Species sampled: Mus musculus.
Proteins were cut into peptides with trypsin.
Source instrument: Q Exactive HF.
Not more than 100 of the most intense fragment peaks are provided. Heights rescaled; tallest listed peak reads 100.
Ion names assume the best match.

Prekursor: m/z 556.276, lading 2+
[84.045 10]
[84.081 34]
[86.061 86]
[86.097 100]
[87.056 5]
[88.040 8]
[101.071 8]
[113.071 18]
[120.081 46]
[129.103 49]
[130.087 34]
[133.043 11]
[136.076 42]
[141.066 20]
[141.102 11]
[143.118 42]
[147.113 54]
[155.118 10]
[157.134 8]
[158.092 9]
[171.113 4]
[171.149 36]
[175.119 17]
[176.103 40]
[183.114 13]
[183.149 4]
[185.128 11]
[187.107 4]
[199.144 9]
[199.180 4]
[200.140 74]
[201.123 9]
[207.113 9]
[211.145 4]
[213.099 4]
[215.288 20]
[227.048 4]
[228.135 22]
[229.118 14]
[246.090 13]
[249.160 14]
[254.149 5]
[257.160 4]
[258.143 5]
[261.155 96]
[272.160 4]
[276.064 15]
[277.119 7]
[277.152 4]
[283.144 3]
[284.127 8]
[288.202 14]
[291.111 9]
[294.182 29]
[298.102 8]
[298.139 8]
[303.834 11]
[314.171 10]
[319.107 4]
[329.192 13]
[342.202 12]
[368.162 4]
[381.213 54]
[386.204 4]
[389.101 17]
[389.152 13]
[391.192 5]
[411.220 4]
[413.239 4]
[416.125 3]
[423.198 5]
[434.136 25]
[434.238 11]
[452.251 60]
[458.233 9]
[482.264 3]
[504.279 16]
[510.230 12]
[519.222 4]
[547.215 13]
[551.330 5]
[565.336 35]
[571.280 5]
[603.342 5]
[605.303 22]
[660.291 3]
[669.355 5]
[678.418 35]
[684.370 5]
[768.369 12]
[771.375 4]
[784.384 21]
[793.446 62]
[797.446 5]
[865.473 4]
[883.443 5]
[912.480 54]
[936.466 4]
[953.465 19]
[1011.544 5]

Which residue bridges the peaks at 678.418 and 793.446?
Gap of 115.028 observed, consistent with residue mass 115.027 for aspartate (D).

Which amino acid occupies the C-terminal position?
K = lysine.

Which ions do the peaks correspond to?
- 84.081: immonium K-NH3
- 86.097: immonium L/I
- 88.040: immonium D
- 120.081: immonium F
- 129.103: y1-H2O
- 130.087: y1-NH3
- 133.043: immonium C(cam)
- 147.113: y1
- 254.149: internal LAS-H2O
- 272.160: internal LAS
- 277.152: y2-NH3
- 291.111: a2
- 294.182: y2
- 319.107: b2
- 342.202: internal DLL
- 381.213: y3
- 389.152: internal C(cam)DL
- 413.239: internal DLLA
- 416.125: b3-H2O
- 434.136: b3
- 434.238: y4-H2O
- 452.251: y4
- 519.222: a4
- 547.215: b4
- 565.336: y5
- 660.291: b5
- 678.418: y6
- 793.446: y7
- 953.465: y8

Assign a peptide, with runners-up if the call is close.
(cam)-TC(cam)DLLASFK (confidence 0.90)

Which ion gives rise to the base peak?
m/z 86.097 corresponds to immonium L/I, i.e. the immonium ion of leucine or isoleucine.